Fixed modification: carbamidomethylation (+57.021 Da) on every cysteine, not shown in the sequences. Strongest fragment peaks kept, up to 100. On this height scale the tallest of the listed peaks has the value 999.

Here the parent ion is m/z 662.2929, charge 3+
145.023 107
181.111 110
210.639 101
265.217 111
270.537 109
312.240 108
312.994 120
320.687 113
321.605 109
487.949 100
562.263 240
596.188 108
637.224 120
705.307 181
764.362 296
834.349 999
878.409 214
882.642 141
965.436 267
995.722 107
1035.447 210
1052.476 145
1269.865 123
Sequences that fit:
1. QRMDSSEVSSNTTNEGSR (90%)
PTMs: none
Chemical formula: C74H125N27O35S
Mass error: +0.8 ppm
Bond coverage: 7 of 17
From protein: Proteasome activator complex subunit 3 isoform X1 (LOC113498463, A0A7E5W0X8)
Residues: 80-97
Protein's organism: Trichoplusia ni
Matched peaks:
| m/z | ion |
|---|---|
| 834.35 | b7+ |
| 764.36 | y7+ |
| 965.44 | y9+ |
| 562.26 | y5+ |
| 878.41 | y8+ |
| 1035.45 | y10-NH3+ |
| 705.31 | b6+ |
| 1052.48 | y10+ |

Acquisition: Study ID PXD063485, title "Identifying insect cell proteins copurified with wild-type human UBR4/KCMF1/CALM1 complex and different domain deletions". Material from Trichoplusia ni was analysed. enzyme=trypsin. Acquisition details: instrument Orbitrap Exploris 480, fragmentation HCD.